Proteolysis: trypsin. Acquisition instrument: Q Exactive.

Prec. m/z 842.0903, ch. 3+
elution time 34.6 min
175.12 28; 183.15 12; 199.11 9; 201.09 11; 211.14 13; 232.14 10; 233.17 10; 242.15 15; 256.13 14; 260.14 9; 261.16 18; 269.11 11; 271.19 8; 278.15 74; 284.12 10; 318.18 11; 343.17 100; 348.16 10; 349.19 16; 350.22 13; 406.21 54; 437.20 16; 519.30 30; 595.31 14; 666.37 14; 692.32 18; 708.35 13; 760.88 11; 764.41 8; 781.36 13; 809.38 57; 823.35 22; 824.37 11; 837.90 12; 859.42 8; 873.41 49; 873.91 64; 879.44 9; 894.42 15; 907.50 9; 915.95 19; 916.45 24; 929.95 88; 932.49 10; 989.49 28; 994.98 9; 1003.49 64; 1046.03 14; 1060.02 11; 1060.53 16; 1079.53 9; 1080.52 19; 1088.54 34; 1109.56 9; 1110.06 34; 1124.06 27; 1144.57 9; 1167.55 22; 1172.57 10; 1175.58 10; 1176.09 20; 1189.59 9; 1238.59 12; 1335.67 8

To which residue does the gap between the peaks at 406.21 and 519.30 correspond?
The spacing comes out at 113.09. That corresponds to leucine or isoleucine (L/I), residue mass 113.08.

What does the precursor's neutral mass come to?
The expression (m/z − 1.00728) × 3 evaluates to 2523.249 Da.

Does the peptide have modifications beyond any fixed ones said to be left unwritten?
No, none to report.

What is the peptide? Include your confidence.
RADYWMPLRPESDGALFLGAMK (prob. 0.99)

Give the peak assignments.
343.17 (b3) | 929.95 (b16^2) | 278.15 (y2) | 873.91 (b15^2 M+1) | 1003.49 (b17^2) | 809.38 (b13^2) | 406.21 (y4) | 873.41 (b15^2) | 1088.54 (b19^2) | 519.30 (y5) | 1124.06 (b20^2) | 823.35 (b6) | 1176.09 (y21-H2O^2 M+1) | 692.32 (b5) | 261.16 (int(LF)) | 349.19 (y3) | 1060.53 (b18^2 M+1) | 242.15 (int(GAL)) | 666.37 (y6) | 595.31 (b9^2) | 708.35 (b11^2) | 211.14 (int(PL)) | 183.15 (int(PL-CO)) | 837.90 (b14^2) | 318.18 (int(FLG)) | 1060.02 (b18^2) | 233.17 (int(LF-CO)) | 1175.58 (y21-H2O^2) | 1172.57 (b9-NH3) | 1079.53 (b19-H2O^2) | 994.98 (b17-NH3^2) | 907.50 (y9) | 260.14 (y2-H2O) | 1189.59 (b9) | 1109.56 (y11) | 1335.67 (y13)

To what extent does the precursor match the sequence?
Since the calculated m/z is 842.0874, the error works out to +3.5 ppm.